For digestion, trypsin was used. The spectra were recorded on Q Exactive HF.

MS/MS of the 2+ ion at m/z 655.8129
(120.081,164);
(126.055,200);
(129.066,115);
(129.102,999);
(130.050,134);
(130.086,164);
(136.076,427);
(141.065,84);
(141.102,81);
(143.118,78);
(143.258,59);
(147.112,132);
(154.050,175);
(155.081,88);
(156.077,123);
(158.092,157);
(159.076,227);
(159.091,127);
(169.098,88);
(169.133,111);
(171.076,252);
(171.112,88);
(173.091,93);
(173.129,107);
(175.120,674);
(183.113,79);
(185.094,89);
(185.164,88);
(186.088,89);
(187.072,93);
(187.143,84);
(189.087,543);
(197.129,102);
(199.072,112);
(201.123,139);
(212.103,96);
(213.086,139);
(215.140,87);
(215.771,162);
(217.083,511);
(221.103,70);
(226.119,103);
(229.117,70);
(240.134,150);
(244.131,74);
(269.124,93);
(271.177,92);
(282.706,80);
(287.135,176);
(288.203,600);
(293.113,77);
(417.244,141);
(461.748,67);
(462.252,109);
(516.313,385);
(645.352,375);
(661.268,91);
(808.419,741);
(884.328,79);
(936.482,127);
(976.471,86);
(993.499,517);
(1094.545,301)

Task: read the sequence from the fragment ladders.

The precursor appears at m/z 655.8129 with charge 2+; its neutral mass is 1309.611 Da.

y ions read from the C-terminal end; the starting point is water plus a proton (19.018):
y1 175.120: +156.102 = R
y2 288.203: +113.083 = L/I
y3 417.244: +129.041 = E
y4 516.313: +99.069 = V
y5 645.352: +129.039 = E
y6 808.419: +163.067 = Y
y7 936.482: +128.063 = Q
y8 993.499: +57.017 = G
y9 1094.545: +101.046 = T
Delta (MH+ - last y): 216.07 = a gap that may be C + L/I, or D + T, or E + S (this step gives no order)

What the steps support is {216.07}TGQYEVELR; they leave the rest open. Mass does not tell L from I, so L stands for either.

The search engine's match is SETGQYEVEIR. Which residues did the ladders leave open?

- SE: calculated 216.075, observed 216.07
Total: 1309.615 Da calculated, 1309.611 Da from the precursor.

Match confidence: 99%
What each peak is: 175.120 [y1], 288.203 [y2], 417.244 [y3], 516.313 [y4], 645.352 [y5], 808.419 [y6], 936.482 [y7], 993.499 [y8], 1094.545 [y9], 217.083 [b2], 158.092 [y1-NH3], 271.177 [y2-NH3], 976.471 [y8-NH3], 199.072 [b2-H2O], 189.087 [a2], 141.065 [TG-H2O internal], 159.076 [TG internal], 186.088 [GQ internal], 201.123 [EV-CO internal], 229.117 [EV internal], 269.124 [TGQ-H2O internal], 287.135 [TGQ internal], 293.113 [YE internal], 136.076 [imm. Y]